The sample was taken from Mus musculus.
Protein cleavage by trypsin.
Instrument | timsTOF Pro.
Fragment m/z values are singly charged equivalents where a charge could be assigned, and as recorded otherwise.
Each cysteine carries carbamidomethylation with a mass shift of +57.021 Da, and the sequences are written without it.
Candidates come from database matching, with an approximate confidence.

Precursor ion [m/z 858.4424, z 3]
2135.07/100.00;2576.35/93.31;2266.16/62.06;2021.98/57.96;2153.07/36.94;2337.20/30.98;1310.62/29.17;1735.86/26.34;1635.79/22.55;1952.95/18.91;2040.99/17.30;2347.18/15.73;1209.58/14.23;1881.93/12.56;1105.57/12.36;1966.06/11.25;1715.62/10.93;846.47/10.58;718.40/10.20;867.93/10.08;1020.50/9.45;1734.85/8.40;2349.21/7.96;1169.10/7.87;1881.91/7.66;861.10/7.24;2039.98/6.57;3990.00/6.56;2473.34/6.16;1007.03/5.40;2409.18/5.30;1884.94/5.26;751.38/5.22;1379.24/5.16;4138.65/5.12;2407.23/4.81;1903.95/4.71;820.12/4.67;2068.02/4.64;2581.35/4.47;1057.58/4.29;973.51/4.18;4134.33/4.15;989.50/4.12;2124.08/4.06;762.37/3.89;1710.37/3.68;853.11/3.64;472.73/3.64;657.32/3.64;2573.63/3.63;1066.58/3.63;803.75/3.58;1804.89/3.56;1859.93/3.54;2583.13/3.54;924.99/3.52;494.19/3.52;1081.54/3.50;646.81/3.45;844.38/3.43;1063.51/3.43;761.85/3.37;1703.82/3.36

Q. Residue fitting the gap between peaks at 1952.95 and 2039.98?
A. For a gap of 87.03, the match is serine (S), with residue mass 87.03.

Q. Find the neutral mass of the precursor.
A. 2572.305 Da; that is (m/z − 1.00728) times 3.

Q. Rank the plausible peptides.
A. RGIHCAIDASQTPDIVFASILAAF
Est. probability: 0.99

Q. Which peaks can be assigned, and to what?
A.
  2135.07 b20-H2O
  2266.16 b21
  2021.98 b19-H2O
  2153.07 b20
  2337.20 b22
  1310.62 b12
  1635.79 b15
  1952.95 b18
  1209.58 b11
  1881.93 b17
  867.93 b16++
  1020.50 b19++
  1734.85 b16
  1169.10 b22++
  2039.98 b19
  646.81 b12-H2O++
  1063.51 b10-H2O
  761.85 b14++

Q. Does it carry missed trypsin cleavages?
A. Missed cleavages: 1; C-terminal to R1.

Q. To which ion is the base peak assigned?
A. m/z 2135.07 is identified as b20-H2O, representing the first 20 residues (RGIHCAIDASQTPDIVFASI), charge 1+ after loss of water.